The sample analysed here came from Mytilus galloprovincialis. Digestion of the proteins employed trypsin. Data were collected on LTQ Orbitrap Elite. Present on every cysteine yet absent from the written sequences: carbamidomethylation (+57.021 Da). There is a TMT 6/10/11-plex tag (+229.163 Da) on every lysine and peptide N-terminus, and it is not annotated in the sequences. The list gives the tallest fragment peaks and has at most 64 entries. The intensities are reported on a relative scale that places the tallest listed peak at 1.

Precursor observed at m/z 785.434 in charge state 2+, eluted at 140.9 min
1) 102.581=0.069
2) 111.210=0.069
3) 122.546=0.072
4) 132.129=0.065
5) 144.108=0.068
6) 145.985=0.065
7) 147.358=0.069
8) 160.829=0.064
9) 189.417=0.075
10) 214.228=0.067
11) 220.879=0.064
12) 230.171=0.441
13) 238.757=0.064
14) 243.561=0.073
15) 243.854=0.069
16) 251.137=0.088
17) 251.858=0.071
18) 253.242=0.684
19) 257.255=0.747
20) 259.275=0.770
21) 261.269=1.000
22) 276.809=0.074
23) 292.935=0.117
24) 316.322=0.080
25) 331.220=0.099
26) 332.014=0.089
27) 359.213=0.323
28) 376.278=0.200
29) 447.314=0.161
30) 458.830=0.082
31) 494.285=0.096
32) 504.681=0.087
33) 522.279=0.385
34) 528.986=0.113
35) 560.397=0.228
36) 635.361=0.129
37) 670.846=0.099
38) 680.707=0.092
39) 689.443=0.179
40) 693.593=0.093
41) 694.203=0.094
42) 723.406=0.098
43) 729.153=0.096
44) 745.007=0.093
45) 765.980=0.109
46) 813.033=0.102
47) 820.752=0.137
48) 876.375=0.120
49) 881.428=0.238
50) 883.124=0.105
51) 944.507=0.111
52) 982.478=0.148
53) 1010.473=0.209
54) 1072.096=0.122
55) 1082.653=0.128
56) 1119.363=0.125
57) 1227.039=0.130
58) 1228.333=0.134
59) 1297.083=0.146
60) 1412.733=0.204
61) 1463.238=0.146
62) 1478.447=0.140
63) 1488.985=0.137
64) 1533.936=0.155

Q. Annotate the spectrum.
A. tag ion 230.17, a1 331.22, b1 359.21, y1 376.28, y2 447.31, a2 494.29, b2 522.28, y3 560.40, b3 635.36, y4 689.44, b5 881.43, a6 982.48, b6 1010.47

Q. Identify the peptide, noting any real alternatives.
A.
1. EYIMDEIAK (99%)

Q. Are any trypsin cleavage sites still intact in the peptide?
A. Missed sites: 0.

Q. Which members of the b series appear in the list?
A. b1, b2, b3, b5 and b6.